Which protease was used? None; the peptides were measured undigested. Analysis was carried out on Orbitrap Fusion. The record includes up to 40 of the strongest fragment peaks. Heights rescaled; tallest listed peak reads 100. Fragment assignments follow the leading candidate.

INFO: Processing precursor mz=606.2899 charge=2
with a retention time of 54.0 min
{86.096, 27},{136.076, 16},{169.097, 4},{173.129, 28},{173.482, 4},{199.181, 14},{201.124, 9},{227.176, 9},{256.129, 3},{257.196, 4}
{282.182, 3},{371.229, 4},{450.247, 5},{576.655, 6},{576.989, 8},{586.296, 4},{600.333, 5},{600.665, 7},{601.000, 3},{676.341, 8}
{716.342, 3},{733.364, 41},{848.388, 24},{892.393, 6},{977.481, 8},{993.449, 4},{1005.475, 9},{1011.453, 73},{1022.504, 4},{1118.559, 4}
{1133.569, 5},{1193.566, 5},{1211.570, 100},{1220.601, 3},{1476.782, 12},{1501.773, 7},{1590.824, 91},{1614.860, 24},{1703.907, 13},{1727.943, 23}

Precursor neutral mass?
1210.565 Da. Working: subtract the proton mass 1.00728 from the m/z, then multiply by 2.

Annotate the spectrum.
y(3) +QRF	450.247
y(5) +PE	676.341
y(6) +G	733.364
y(7) +D	848.388
y(8) +Y	1011.453
b(2) +SI	201.124
y(6)-NH3	716.342
y(8)-H2O	993.449
a(2)	173.129
precursor	1211.570
immonium L/I	86.096
immonium Y	136.076

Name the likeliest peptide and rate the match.
SIYDGPEQRF - 99%